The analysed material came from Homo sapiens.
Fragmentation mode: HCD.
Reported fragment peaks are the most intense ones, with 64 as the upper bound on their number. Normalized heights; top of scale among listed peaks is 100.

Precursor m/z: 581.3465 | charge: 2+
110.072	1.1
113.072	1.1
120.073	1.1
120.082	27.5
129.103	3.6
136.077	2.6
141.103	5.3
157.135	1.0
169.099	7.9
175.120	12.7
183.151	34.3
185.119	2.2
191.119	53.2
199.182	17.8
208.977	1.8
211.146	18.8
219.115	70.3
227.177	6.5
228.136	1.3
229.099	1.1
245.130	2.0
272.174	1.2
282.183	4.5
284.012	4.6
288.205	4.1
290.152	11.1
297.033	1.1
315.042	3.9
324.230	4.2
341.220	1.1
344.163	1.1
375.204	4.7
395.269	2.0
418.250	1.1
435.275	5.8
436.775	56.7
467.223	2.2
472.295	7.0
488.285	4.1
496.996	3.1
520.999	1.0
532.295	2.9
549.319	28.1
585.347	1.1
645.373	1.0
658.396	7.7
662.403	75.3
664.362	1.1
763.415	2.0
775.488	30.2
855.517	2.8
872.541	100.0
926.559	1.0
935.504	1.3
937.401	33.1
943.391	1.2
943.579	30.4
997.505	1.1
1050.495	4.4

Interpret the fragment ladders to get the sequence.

Taking the precursor at m/z 581.3465 with its charge of 2+, we get a neutral mass of 1160.678 Da.

y ions in order from the C-terminus, measured from water plus a proton (19.018):
y1 175.120: +156.102 = R
y2 288.205: +113.085 = L/I
y3 435.275: +147.070 = F
y4 549.319: +114.044 = N
y5 662.403: +113.084 = L/I
y6 775.488: +113.085 = L/I
y7 872.541: +97.053 = P
y8 943.579: +71.038 = A
Difference between MH+ and the last y ion: 218.11 = a gap (could be A + F, in either order)

b series, read from the N-terminus, starting from a proton (1.007):
b2 219.115: +218.108 = a gap (could be A + F, in either order)
b3 290.152: +71.037 = A

These steps get as far as [218.108]APLLNFLR, leaving the gaps open. L = Leu or Ile.

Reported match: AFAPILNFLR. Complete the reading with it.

218.108 = AF (calculated 218.106)
The whole peptide comes to 1160.671 Da, against 1160.678 measured.

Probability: 99%
Fragment matches: immonium F = 120.082, int(AP-CO) = 141.103, int(AP) = 169.099, y1 = 175.120, int(PI-CO) = 183.151, a2 = 191.119, int(IL-CO) = 199.182, int(PI) = 211.146, b2 = 219.115, int(IL) = 227.177, int(LN) = 228.136, int(API) = 282.183, y2 = 288.205, b3 = 290.152, int(PIL) = 324.230, int(ILN) = 341.220, int(LNF) = 375.204, int(APIL) = 395.269, y3-NH3 = 418.250, y3 = 435.275, y7++ = 436.775, y8++ = 472.295, y4-NH3 = 532.295, y4 = 549.319, int(PILNF) = 585.347, y5-NH3 = 645.373, y5 = 662.403, y6 = 775.488, y7-NH3 = 855.517, y7 = 872.541, y8-NH3 = 926.559, y8 = 943.579